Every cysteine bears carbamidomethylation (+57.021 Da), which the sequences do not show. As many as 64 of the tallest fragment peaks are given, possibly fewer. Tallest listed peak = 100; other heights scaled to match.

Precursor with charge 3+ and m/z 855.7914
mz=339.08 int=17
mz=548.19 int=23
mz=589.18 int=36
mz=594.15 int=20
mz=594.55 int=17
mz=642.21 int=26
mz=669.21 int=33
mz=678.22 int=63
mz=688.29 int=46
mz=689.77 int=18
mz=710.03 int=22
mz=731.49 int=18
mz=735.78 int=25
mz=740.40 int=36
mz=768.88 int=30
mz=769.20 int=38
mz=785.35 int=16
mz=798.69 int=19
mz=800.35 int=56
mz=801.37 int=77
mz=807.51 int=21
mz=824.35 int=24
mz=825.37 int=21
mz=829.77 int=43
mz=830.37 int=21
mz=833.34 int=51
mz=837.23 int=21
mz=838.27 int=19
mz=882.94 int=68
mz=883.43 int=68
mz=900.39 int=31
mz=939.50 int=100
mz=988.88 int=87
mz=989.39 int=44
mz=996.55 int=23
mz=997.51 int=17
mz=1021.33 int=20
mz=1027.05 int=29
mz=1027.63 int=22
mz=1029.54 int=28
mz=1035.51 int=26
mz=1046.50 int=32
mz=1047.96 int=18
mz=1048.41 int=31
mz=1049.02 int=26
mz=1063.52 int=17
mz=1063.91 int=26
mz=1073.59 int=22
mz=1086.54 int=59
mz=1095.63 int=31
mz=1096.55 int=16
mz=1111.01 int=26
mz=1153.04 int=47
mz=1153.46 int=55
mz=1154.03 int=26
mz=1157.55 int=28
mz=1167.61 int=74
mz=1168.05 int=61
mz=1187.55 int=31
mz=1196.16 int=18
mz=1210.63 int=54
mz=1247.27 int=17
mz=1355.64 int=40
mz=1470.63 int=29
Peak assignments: 589.18 is y5 | 688.29 is y6 | 801.37 is y7 | 900.39 is y8 | 1029.54 is y9 | 1086.54 is y10 | 1187.55 is y11 | 594.15 is y11++ | 1355.64 is y13 | 678.22 is y13++ | 1470.63 is y14 | 735.78 is y14++ | 785.35 is y15++ | 800.35 is b7 | 996.55 is b9 | 1095.63 is b10 | 548.19 is b10++ | 1210.63 is b11 | 689.77 is b13++ | 740.40 is b14++ | 769.20 is b15++ | 833.34 is b16++ | 882.94 is b17++ | 939.50 is b18++ | 988.88 is b19++ | 1046.50 is b20++ | 1111.01 is b21++ | 1167.61 is b22++ | 731.49 is b14-H2O++ | 824.35 is b16-H2O++ | 1196.16 is b23++ or y23-H2O++ | 997.51 is b9 isotope | 1096.55 is b10 isotope
Candidate: RYPVGNLPVVDPATGEVLVDELGR
Reliability: very strong, 99%
Chemical formula: C114H185N31O36; Calculated monoisotopic mass: 2564.3599 Da; Explained intensity: 59%; Backbone bonds with an ion: 14 of 23; Precursor neutral mass: 2564.352 Da; Stretches of unproven order: R1-L7, P8-V9, P12-A13, G23-R24

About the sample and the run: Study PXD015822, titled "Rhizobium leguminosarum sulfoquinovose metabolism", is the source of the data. Sample organism: Rhizobium cf. leguminosarum. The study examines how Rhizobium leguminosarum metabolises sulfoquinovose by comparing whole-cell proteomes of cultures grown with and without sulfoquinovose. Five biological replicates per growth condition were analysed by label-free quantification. The sample: material: whole cell lysate; treatment: sulfoquinovose. Proteins were proteolysed with trypsin. The spectra come from LTQ Orbitrap Elite, and fragmentation was by CID. Fragment tolerance: 0.5 m/z.